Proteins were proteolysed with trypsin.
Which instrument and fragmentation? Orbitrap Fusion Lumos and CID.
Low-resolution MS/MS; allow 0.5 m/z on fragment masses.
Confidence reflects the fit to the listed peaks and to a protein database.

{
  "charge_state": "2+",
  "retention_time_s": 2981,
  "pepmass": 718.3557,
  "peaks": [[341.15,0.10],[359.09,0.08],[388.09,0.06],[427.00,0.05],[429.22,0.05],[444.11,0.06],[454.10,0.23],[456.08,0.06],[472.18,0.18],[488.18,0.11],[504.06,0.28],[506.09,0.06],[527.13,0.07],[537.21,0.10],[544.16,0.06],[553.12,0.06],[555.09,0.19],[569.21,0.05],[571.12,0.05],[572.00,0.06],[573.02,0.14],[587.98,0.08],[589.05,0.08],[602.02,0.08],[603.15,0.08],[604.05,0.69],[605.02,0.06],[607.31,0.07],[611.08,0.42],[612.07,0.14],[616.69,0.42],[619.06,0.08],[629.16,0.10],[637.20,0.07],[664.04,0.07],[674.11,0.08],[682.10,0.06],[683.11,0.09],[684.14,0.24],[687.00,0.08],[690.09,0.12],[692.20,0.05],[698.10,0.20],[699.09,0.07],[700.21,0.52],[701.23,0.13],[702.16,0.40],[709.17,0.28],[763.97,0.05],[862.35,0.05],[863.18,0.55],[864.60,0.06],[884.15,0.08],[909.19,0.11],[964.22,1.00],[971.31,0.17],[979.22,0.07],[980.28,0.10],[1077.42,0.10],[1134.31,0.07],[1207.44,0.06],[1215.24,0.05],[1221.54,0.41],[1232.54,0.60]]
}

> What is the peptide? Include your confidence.
TISGITFPDGENGK, almost certain

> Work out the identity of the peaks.
b4-H2O = 341.15, b4 = 359.09, a5 = 444.11, b5-H2O = 454.10, b5 = 472.18, y5 = 504.06, b6-H2O = 555.09, b6 = 573.02, y12²⁺ = 611.08, y6 = 619.06, a7 = 692.20, y7-H2O = 698.10, b7-H2O = 702.16, prec-H2O²⁺ = 709.17, y8 = 863.18, y9 = 964.22, b10-H2O = 971.31, y10 = 1077.42, y11 = 1134.31, y12 = 1221.54, b12 = 1232.54

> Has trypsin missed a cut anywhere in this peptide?
No site was missed.